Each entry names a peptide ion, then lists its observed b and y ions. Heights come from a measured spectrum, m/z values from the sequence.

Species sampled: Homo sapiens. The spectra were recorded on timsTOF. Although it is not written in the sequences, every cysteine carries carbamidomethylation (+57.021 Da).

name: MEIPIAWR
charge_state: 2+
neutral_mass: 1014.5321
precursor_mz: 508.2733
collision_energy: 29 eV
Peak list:
642.372=100.00% y5+
261.090=56.30% b2+
884.499=46.12% y7+
545.319=35.94% y4+
755.456=34.13% y6+
361.198=30.54% y2+
432.235=27.54% y3+
//

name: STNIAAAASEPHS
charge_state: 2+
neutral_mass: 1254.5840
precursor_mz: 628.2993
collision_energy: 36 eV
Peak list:
340.162=100.00% y3+
840.385=82.81% y9+
769.348=58.40% y8+
416.214=40.58% b4+
303.130=39.97% b3+
556.236=32.30% y5+
627.273=22.16% y6+
698.310=17.19% y7+
487.251=15.53% b5+
469.204=12.84% y4+
629.325=12.21% b7+
558.288=10.97% b6+
953.469=9.11% y10+
243.109=8.91% y2+
1067.512=8.28% y11+
//

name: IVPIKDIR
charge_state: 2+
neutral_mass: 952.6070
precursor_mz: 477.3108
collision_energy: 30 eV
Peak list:
741.462=100.00% y6+
531.325=31.13% y4+
644.409=23.86% y5+
288.203=18.47% y2+
666.419=10.58% b6+
840.530=10.38% y7+
403.230=4.98% y3+
//

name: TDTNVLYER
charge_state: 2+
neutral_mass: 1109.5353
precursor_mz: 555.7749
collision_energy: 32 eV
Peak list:
580.309=100.00% y4+
467.225=60.84% y3+
894.468=52.59% y7+
793.420=50.54% y6+
531.241=37.11% b5+
1009.495=36.77% y8+
318.130=26.46% b3+
217.082=23.36% b2+
679.377=21.30% y5+
432.173=8.25% b4+
//

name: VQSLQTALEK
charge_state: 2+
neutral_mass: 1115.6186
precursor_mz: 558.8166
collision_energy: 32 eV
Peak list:
561.324=100.00% y5+
889.499=95.70% y8+
1017.557=74.17% y9+
689.383=72.02% y6+
728.394=60.21% b7+
460.277=53.76% y4+
802.467=51.61% y7+
389.239=27.95% y3+
841.478=25.81% b8+
//

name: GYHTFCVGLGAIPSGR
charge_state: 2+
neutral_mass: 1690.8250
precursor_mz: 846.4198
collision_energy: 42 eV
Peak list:
358.151=100.00% b3+
416.225=83.79% y4+
600.346=75.34% y6+
319.172=61.96% y3+
1163.530=54.93% b11+
459.199=48.58% b4+
657.368=48.58% y7+
606.267=45.78% b5+
926.542=44.36% y10+
865.366=40.14% b7+
1086.572=35.91% y11+
1233.641=34.50% y12+
529.309=33.11% y5+
766.298=33.11% b6+
1035.472=29.57% b9+
1334.688=27.47% y13+
827.473=17.60% y9+
//

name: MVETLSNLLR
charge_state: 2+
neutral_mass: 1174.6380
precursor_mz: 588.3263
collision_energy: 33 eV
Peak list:
816.494=100.00% y7+
602.362=85.45% y5+
715.446=75.78% y6+
945.536=67.87% y8+
360.159=50.29% b3+
1044.605=49.10% y9+
461.206=47.88% b4+
288.203=43.63% y2+
574.291=41.21% b5+
515.330=33.33% y4+
661.323=28.49% b6+
401.287=6.67% y3+
//